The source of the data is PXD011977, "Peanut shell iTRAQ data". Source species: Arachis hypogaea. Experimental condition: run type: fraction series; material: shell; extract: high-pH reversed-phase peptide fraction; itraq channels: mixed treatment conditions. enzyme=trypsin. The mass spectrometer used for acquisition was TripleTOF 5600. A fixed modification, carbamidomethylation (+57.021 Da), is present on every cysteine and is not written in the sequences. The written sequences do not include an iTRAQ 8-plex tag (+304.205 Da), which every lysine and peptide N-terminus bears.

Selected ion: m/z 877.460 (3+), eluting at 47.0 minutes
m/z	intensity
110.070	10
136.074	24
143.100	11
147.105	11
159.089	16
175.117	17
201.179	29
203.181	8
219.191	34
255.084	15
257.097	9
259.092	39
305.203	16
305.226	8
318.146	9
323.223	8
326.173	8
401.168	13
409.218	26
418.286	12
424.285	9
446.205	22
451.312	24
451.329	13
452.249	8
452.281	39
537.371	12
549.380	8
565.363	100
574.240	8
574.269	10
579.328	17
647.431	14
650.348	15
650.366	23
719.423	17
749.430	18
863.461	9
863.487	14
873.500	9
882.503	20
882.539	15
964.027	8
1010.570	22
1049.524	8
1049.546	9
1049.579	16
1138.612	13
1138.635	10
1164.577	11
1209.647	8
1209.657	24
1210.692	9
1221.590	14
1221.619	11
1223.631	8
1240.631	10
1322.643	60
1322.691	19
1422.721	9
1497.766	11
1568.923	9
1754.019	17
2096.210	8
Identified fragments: 175.117: y1 +R; 409.218: y3 +AY; 579.328: y5 +GI; 650.366: y6 +A; 749.430: y7 +V; 863.461: y8 +N; 1049.546: y9 +W; 1164.577: y10 +D; 1221.590: y11 +G; 1322.643: y12 +T; 452.281: b1 +F; 565.363: b2 +L; 882.503: b5 +PGY; 1010.570: b6 +Q; 1138.612: b7 +Q; 1209.657: b8 +A; 574.269: y10-NH3 2+; 424.285: a1; 537.371: a2; 318.146: int. PGY; 446.205: int. PGYQ; 136.074: Imm-Y; 159.089: Imm-W
Peptide matches:
1) FLPGYQQAVTGDWNVAGIAYR: near certain, 99%
Calculated mass: 2629.3596 Da | Intensity explained: 50% | Bonds covered: 16 of 20 | Source protein: Formate dehydrogenase, mitochondrial (Ahy_A05g022553, A0A444Z225) | Position in protein: 170-190 | Protein's organism: Arachis hypogaea | Peptide ends: one end was not made by the enzyme | Residues whose order the peaks leave open: P3-Y5, G17-I18, A19-Y20